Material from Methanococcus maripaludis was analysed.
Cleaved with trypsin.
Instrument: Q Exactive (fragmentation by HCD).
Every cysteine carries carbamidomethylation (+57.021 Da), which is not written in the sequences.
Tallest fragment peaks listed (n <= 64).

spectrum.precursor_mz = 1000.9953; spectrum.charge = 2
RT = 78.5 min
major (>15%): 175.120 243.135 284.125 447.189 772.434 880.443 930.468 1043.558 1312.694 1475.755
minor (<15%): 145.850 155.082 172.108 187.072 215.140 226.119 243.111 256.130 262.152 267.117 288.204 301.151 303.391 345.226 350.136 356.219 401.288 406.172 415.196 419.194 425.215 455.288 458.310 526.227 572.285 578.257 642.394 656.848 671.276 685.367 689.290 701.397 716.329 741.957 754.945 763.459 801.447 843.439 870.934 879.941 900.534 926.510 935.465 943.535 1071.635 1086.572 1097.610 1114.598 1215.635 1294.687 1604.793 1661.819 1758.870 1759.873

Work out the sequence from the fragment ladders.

Charge 2+ and m/z 1000.9953 put the neutral mass of the precursor at 1999.976 Da.

Series: y; read from: C-terminus; start: water plus a proton (19.018):
y1 175.120: +156.102 = R
y2 262.152: +87.032 = S
y3 425.215: +163.063 = Y
y4 572.285: +147.070 = F
y5 685.367: +113.082 = L/I
y7 843.439: +158.072 = possibly A + S, or G + T (order not shown)
y8 930.468: +87.029 = S
y9 1043.558: +113.090 = L/I
y10 1114.598: +71.040 = A
y11 1215.635: +101.037 = T
y12 1312.694: +97.059 = P
y13 1475.755: +163.061 = Y
y14 1604.793: +129.038 = E
y15 1661.819: +57.026 = G
y16 1758.870: +97.051 = P
From the final y ion to the whole peptide (MH+): 242.11 = possibly E + L/I, or N + Q (order not shown)

b series (read from the N-terminus; start 1.007, a proton):
b(n) 243.111: +242.104 = possibly N + Q (order not shown)
b(n) 526.227: +283.116 = possibly P + W (order not shown)
b(n) 689.290: +163.063 = Y

What the steps support is <gap 242.104>PGEYPTALS<gap 158.072>LFYSR; they leave the rest open. Any L could be I.

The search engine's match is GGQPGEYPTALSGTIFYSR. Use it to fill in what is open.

- GGQ: calculated 242.102, observed 242.104
- GT: calculated 158.069, observed 158.072
Peptide mass: 1999.964 Da (calculated).

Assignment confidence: very high, 99%
Marked peaks: {"internal-PG": 155.082, "y1": 175.120, "internal-GE": 187.072, "internal-TI": 215.140, "internal-QP": 226.119, "b3": 243.111, "y2": 262.152, "internal-PGE": 284.125, "internal-GEY": 350.136, "y3": 425.215, "internal-PGEY": 447.189, "b6": 526.227, "y4": 572.285, "y12 2+": 656.848, "b7-H2O": 671.276, "y5": 685.367, "b7": 689.290, "y7": 843.439, "y16-H2O 2+": 870.934, "y16 2+": 879.941, "y16 2+ iso1": 880.443, "y8": 930.468, "y17-NH3 2+": 935.465, "y9": 1043.558, "y10": 1114.598, "y11": 1215.635, "y12-H2O": 1294.687, "y12": 1312.694, "y13": 1475.755, "y14": 1604.793, "y15": 1661.819, "y16": 1758.870, "y16 iso1": 1759.873}